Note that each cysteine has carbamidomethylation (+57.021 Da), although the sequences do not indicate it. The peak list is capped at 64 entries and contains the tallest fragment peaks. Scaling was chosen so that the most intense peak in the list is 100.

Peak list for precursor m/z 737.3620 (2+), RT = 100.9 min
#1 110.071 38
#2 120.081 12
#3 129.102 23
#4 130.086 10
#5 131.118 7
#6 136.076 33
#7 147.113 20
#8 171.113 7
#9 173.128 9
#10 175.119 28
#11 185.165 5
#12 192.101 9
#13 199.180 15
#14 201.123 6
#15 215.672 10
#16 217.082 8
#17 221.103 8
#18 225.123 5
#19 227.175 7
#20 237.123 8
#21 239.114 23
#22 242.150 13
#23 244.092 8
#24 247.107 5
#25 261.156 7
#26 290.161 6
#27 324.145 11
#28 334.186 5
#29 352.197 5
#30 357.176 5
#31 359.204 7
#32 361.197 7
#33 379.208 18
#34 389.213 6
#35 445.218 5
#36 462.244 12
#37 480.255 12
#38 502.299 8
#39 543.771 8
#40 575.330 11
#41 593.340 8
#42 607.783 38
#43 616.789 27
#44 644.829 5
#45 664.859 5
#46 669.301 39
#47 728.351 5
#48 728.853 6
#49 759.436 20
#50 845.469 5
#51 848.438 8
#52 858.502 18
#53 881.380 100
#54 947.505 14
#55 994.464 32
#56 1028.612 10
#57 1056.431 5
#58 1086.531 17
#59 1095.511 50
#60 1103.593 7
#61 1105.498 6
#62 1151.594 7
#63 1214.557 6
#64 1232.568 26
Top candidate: LQHTLPDFMTDR (almost certain)
Elemental formula: C64H100N18O20S
Calculated mass: 1472.7082 Da
Precursor error: +0.8 ppm
Explained intensity: 59%
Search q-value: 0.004
Precursor neutral mass: 1472.709 Da
Residues whose order the peaks leave open: L1-Q2, P6-D7, F8-D11
Explained peaks:
- 110.071: imm H
- 120.081: imm F
- 175.119: y1
- 217.082: internal-TD
- 221.103: internal-HT-H2O
- 225.123: b2-NH3
- 239.114: internal-HT
- 242.150: b2
- 334.186: internal-HTL-H2O
- 352.197: internal-HTL
- 361.197: b3-H2O
- 379.208: b3
- 462.244: b4-H2O
- 480.255: b4
- 575.330: b5-H2O
- 593.340: b5
- 607.783: y10-H2O(2+)
- 616.789: y10(2+)
- 669.301: y5
- 728.351: precursor-H2O(2+)
- 728.853: precursor-NH3(2+)
- 881.380: y7
- 994.464: y8
- 1095.511: y9
- 1214.557: y10-H2O
- 1232.568: y10

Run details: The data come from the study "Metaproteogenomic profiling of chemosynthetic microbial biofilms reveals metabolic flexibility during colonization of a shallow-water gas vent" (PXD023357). The proteins underwent trypsin digestion.